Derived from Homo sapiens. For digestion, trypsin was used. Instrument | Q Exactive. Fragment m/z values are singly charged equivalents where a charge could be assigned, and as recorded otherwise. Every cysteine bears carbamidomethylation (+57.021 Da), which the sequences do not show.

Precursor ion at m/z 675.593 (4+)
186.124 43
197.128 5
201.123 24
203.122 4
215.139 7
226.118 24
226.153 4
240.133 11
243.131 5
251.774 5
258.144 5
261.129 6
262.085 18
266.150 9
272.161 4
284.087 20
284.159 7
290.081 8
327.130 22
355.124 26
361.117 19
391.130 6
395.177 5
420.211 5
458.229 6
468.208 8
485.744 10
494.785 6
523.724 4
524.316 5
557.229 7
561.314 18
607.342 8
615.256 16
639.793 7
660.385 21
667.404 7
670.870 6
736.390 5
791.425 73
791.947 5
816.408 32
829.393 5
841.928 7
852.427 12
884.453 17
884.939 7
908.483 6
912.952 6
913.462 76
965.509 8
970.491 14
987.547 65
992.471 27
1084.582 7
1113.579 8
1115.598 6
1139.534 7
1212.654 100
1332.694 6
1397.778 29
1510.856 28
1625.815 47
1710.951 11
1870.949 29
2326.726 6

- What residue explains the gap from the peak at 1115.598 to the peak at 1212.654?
  Between the peaks lies a gap of 97.056, matching proline (P), for which the residue mass is 97.053.

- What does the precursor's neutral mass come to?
  2698.343 Da, obtained as 4 × (m/z − 1.00728).

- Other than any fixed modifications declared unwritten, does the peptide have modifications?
  No.

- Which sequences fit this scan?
  EGDALELTCEAIGKPQPVMVTWVR
How sure: firm, 99%

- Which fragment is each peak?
  m/z 186.12: int GK
m/z 197.13: int PV
m/z 201.12: int VT
m/z 215.14: int LT
m/z 226.12: int PQ
m/z 226.15: int KP
m/z 262.09: int TC
m/z 284.09: b(3)-H2O+
m/z 290.08: int CE
m/z 355.12: b(4)-H2O+
m/z 361.12: int CEA
m/z 391.13: int TCE
m/z 468.21: b(5)-H2O+
m/z 561.31: y(4)+
m/z 615.26: b(6)+
m/z 660.39: y(5)+
m/z 670.87: y(11)++
m/z 791.43: y(6)+
m/z 829.39: b(8)+
m/z 987.55: y(8)+
m/z 1115.60: y(9)+
m/z 1212.65: y(10)+
m/z 1397.78: y(12)+
m/z 1510.86: y(13)+
m/z 1710.95: y(15)+
m/z 1870.95: y(16)+

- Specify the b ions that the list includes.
  b6 and b8.

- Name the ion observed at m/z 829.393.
  m/z 829.393 represents b(8)+, namely the first 8 residues (EGDALELT), charge 1+.